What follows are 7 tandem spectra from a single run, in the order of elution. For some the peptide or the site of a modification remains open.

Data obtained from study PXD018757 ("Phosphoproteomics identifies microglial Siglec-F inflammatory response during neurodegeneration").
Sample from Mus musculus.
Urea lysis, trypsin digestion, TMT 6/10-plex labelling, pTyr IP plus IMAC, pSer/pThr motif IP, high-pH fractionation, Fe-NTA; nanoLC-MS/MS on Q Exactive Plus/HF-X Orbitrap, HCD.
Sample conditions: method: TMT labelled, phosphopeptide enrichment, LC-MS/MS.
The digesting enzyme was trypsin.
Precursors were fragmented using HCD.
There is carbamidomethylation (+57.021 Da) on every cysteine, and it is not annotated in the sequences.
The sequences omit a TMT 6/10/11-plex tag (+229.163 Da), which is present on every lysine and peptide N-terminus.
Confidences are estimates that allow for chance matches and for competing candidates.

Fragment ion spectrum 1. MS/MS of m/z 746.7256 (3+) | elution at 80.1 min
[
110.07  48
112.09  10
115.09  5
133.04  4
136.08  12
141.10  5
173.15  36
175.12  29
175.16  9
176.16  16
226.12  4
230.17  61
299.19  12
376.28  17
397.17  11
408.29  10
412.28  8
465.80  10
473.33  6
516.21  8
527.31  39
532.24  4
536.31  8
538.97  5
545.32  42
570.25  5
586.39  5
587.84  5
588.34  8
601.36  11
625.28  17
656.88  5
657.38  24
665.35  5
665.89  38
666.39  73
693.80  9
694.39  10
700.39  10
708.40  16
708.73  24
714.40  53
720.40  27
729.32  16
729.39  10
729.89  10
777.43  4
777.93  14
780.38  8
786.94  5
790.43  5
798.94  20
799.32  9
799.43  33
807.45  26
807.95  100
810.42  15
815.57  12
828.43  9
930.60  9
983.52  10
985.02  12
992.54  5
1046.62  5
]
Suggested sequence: S[+79.9663]LDPADERDDVLAKR
Match probability: 99%
Theoretical neutral mass: 2237.1459 Da | Precursor error: +4.1 ppm | Matched intensity: 39% | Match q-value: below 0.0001 | Protein: Transcriptional repressor p66-beta (Gatad2b, Q8VHR5)
Fragment ions:
immonium R-NH3	112.09
y1	175.12
intact tag	230.17
b1	397.17
y5 2+	408.29
b2-H3PO4	412.28
y6 2+	465.80
int DERD	516.21
b3-H3PO4	527.31
y3-NH3	586.39
y8 2+	601.36
b3	625.28
y9-H2O 2+	656.88
y9 2+	665.89
y10-H2O 2+	714.40
y12-NH3 2+	798.94
y12-NH3 2+ isotope	799.43
y12 2+	807.45
b6-H3PO4	810.42
y5	815.57
y6	930.60

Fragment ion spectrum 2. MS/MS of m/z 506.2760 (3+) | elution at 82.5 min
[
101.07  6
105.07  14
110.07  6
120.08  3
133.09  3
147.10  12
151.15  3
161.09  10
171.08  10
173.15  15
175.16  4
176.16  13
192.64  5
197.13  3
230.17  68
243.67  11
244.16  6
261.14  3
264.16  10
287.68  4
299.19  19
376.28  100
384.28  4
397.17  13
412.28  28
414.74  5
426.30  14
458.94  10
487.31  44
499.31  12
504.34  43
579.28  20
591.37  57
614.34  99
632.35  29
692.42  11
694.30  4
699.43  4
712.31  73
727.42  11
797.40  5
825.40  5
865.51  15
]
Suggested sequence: S[+79.9663]LSDLTSQK
Match probability: 99%
Theoretical neutral mass: 1515.7951 Da | Precursor error: +7.3 ppm | Matched intensity: 73% | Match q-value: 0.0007
Fragment ions:
immonium Q	101.07
intact tag	230.17
y2-NH3 2+	244.16
y3-NH3 2+	287.68
y1	376.28
b1	397.17
b2-H3PO4	412.28
y2-NH3	487.31
b3-H3PO4	499.31
y2	504.34
b3-H2O	579.28
y3	591.37
b4-H3PO4	614.34
y4	692.42
b4-H2O	694.30
b4	712.31
b5-H3PO4	727.42
a5	797.40
b5	825.40

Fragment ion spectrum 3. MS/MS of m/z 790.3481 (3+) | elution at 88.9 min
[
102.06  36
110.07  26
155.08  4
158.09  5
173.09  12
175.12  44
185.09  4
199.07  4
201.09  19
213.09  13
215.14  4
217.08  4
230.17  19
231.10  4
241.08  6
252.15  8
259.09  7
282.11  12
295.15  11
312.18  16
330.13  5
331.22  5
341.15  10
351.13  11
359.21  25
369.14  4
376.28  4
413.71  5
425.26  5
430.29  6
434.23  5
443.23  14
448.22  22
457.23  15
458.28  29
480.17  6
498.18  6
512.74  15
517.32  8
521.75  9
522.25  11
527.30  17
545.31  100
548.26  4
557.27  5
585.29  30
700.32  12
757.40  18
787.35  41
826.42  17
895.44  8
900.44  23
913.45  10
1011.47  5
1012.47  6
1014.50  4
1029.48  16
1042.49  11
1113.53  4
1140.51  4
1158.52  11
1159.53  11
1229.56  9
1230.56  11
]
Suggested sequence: EVSPDS[+79.9663]SEAEELSDCLHR
Match probability: 85%
Not ruled out: EVSPDSS[+79.9663]EAEELSDCLHR 10%
Theoretical neutral mass: 2368.0093 Da | Precursor error: +5.6 ppm | Matched intensity: 78% | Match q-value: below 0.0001 | Protein: Chloride channel CLIC-like protein 1 (Clcc1, Q99LI2)
Fragment ions (first sequence):
immonium E	102.06
immonium H	110.07
y1-NH3	158.09
int EA-CO	173.09
y1	175.12
int SP	185.09
int SE-H2O	199.07
int EA	201.09
int PD	213.09
int SE	217.08
intact tag	230.17
int EE-CO	231.10
int EE-H2O	241.08
int EE	259.09
y2-NH3	295.15
y2	312.18
int EAE	330.13
a1	331.22
b1	359.21
y3	425.26
a2	430.29
b2	458.28
a3	517.32
b3-H2O	527.30
b3	545.31
y4	585.29
y5	700.32
b5	757.40
y6	787.35
b6-H3PO4	826.42
y7	900.44
b7-H3PO4	913.45
y8-H2O	1011.47
y8-H2O isotope	1012.47
y8	1029.48
b8-H3PO4	1042.49
b9-H3PO4	1113.53
y9-H2O	1140.51
y9	1158.52
y9 isotope	1159.53
y10	1229.56
y10 isotope	1230.56

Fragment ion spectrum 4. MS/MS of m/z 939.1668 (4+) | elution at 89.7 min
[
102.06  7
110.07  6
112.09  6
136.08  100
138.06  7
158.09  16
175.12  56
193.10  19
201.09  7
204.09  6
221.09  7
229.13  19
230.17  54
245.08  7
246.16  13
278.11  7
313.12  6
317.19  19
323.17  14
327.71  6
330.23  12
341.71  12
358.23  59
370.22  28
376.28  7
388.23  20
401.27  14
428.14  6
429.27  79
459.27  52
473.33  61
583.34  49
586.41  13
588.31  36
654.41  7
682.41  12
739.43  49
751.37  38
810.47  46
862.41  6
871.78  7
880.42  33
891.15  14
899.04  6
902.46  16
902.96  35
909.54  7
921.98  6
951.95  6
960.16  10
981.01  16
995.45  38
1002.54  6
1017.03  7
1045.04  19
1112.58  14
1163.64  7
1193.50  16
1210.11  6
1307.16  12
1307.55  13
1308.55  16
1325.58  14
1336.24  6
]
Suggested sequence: QAPGVGAVGGAS[+79.9663]PEREEVGAGYNS[+79.9663]EDEYEAAAAR
Match probability: 70%
Not ruled out: QAPGVGAVGGAS[+79.9663]PEREEVGAGY[+79.9663]NSEDEYEAAAAR 30%
Protein: OTU domain-containing protein 5 (Otud5, Q3U2S4)
Fragment ions (first sequence):
immonium E	102.06
immonium R-NH3	112.09
immonium Y	136.08
y1-NH3	158.09
y1	175.12
int GY-CO	193.10
int EA	201.09
int GY	221.09
y2-NH3	229.13
intact tag	230.17
int ED	245.08
y2	246.16
int YN	278.11
y3	317.19
a1	330.23
b1	358.23
y4-H2O	370.22
y4	388.23
a2	401.27
b2	429.27
y5	459.27
b4	583.34
y6	588.31
a5	654.41
b5	682.41
b6	739.43
y7	751.37
b7	810.47
y8-H2O	862.41
y8	880.42
b17-H3PO4 2+	902.46
b8	909.54
y9	995.45
b12-H3PO4	1163.64
y11-H3PO4	1193.50
y12-H3PO4	1307.55
y12-H3PO4 isotope	1308.55

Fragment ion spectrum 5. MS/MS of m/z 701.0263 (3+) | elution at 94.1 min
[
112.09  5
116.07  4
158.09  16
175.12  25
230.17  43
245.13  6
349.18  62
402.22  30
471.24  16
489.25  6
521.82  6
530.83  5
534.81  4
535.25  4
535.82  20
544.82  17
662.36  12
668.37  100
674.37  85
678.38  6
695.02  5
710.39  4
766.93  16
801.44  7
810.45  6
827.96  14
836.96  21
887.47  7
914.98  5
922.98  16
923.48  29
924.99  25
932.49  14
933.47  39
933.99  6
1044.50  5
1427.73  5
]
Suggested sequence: GDS[+79.9663]LKEPTSIADSSR
Match probability: 99%
Theoretical neutral mass: 2100.0506 Da | Precursor error: +3.1 ppm | Matched intensity: 61% | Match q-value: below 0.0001 | Protein: Palmitoyltransferase ZDHHC5 (Zdhhc5, Q8VDZ4)
Fragment ions:
immonium R-NH3	112.09
y1-NH3	158.09
y1	175.12
intact tag	230.17
y2-NH3	245.13
y3	349.18
b2	402.22
b3-H3PO4	471.24
y5	535.25
b6-H3PO4 2+	535.82
p-H3PO4 3+	668.37
b9-H3PO4 2+	678.38
p-H2O 3+	695.02
y11 2+	710.39
y12 2+	766.93
y13-H3PO4 2+	801.44
b12-H3PO4 2+	827.96
b14-H3PO4 2+	914.98
y9	933.47
y10-H2O	1044.50

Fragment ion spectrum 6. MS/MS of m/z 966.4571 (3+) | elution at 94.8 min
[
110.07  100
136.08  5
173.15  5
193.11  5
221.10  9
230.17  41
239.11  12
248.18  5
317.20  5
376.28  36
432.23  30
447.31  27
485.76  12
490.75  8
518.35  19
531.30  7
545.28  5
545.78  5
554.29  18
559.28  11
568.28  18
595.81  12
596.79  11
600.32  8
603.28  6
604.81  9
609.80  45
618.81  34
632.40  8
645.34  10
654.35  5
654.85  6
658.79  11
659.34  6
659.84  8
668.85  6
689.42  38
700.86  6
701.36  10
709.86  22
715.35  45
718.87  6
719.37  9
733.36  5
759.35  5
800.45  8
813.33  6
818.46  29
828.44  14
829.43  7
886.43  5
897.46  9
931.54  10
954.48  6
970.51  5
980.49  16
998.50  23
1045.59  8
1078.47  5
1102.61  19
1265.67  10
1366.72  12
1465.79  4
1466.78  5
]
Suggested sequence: SDVS[+79.9663]DIST[+79.9663]HTVTYGNIEGNAAK
Match probability: 40%
Not ruled out: SDVS[+79.9663]DIS[+79.9663]THTVTYGNIEGNAAK 40%; SDVS[+79.9663]DISTHT[+79.9663]VTYGNIEGNAAK 15%
Protein: Glutamate receptor ionotropic, NMDA 2B (Grin2b, Q01097)
Fragment ions (first sequence):
immonium H	110.07
immonium Y	136.08
int HT-H2O	221.10
intact tag	230.17
int HT	239.11
b1	317.20
y1	376.28
b2	432.23
y2	447.31
y3	518.35
b3	531.30
b4-H3PO4	600.32
y4	632.40
y5	689.42
b5-H3PO4	715.35
y6-H2O	800.45
b5	813.33
y6	818.46
b6-H3PO4	828.44
y7	931.54
y8	1045.59
y9	1102.61
y10	1265.67
y11	1366.72
y12	1465.79
y12 isotope	1466.78

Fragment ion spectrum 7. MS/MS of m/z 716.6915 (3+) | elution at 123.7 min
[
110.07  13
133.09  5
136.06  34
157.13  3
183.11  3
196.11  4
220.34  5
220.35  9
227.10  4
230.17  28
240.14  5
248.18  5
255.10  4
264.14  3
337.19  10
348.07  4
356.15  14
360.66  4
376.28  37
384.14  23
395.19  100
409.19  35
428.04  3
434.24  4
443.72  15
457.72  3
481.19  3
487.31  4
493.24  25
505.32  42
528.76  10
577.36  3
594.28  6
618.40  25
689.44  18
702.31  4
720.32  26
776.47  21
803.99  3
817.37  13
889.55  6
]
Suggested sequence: REAFAT[+79.9663]QGTADWEK
Match probability: 65%
Not ruled out: REAFATQGT[+79.9663]ADWEK 25%
Protein: Zinc finger, MYM domain containing 1 (Zmym1, Q3TJB1)
Fragment ions (first sequence):
intact tag	230.17
y1	376.28
y2-H2O	487.31
b6 2+	493.24
y2	505.32
b11-H2O 2+	720.32
y12 2+	817.37